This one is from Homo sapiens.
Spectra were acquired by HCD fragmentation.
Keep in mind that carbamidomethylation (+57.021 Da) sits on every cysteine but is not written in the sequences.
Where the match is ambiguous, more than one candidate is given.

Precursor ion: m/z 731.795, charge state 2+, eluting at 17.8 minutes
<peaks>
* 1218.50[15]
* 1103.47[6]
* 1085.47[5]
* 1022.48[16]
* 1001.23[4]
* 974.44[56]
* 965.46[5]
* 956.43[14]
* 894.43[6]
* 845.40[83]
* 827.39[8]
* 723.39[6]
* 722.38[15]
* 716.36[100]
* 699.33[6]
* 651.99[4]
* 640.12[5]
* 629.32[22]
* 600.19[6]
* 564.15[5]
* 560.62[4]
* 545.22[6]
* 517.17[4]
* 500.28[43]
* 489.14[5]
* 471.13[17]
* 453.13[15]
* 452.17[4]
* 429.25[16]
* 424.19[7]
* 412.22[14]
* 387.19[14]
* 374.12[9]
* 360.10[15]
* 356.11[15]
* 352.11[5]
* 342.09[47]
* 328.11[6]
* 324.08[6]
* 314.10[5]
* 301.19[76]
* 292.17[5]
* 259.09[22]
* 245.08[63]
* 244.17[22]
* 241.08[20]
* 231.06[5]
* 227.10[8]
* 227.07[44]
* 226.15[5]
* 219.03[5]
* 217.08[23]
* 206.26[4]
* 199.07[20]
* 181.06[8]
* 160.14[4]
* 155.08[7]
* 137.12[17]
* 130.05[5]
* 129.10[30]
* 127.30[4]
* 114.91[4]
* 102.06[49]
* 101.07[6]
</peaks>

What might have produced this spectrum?
EDDEEESEAQGPK, confident, 99%

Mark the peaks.
- 101.07: Imm-Q
- 102.06: a1
- 129.10: y1-H2O
- 155.08: int GP
- 217.08: a2
- 226.15: y2-H2O
- 227.07: b2-H2O
- 231.06: int DD
- 241.08: int EE-H2O
- 244.17: y2
- 245.08: b2
- 259.09: int EE
- 301.19: y3
- 342.09: b3-H2O
- 356.11: int DEE-H2O
- 360.10: b3
- 374.12: int DEE
- 412.22: y4-NH3
- 429.25: y4
- 471.13: b4-H2O
- 489.14: b4
- 500.28: y5
- 629.32: y6
- 699.33: y7-NH3
- 716.36: y7
- 827.39: y8-H2O
- 845.40: y8
- 956.43: y9-H2O
- 974.44: y9
- 1085.47: y10-H2O

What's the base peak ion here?
What appears at m/z 716.36 is y7, namely the last 7 residues (SEAQGPK), charge 1+.

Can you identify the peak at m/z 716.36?
m/z 716.36 = y7; the last 7 residues (SEAQGPK), charge 1+.